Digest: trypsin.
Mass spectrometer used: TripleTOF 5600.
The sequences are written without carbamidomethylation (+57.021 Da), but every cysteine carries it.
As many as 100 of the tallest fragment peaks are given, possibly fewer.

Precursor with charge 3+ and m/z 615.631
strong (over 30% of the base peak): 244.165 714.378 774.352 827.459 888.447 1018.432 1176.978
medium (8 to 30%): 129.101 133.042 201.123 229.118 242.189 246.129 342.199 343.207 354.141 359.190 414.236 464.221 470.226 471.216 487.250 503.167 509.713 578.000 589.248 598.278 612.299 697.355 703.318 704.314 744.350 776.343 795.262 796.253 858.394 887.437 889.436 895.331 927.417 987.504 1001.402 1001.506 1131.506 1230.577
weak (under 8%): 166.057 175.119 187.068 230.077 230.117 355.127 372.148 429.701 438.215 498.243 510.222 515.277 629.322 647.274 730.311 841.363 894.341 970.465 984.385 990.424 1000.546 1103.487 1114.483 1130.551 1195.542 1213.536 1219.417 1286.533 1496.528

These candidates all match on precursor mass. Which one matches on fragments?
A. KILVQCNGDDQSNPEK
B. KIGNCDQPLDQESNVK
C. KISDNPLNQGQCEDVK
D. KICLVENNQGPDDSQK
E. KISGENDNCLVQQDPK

E (KISGENDNCLVQQDPK). Matched ions (b and y): 2 for A, 1 for B, 1 for C, 1 for D and 17 for E.

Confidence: 0.99
Matched peaks: 129.101 y1-H2O, 133.042 C(cam) immonium, 201.123 int IS, 230.077 int ND, 242.189 b2, 244.165 y2, 359.190 y3, 372.148 int QQD, 414.236 y7++, 429.701 b8++, 470.226 y4-NH3, 471.216 int VQQD, 487.250 y4, 509.713 b9++, 515.277 b5, 598.278 y5-NH3, 612.299 b6-NH3, 629.322 b6, 697.355 y6-NH3, 714.378 y6, 744.350 b7, 827.459 y7, 841.363 b8-NH3, 858.394 b8, 970.465 y8-NH3, 987.504 y8, 990.424 a9, 1001.402 b9-NH3, 1018.432 b9, 1114.483 b10-NH3, 1131.506 b10, 1213.536 b11-NH3, 1230.577 b11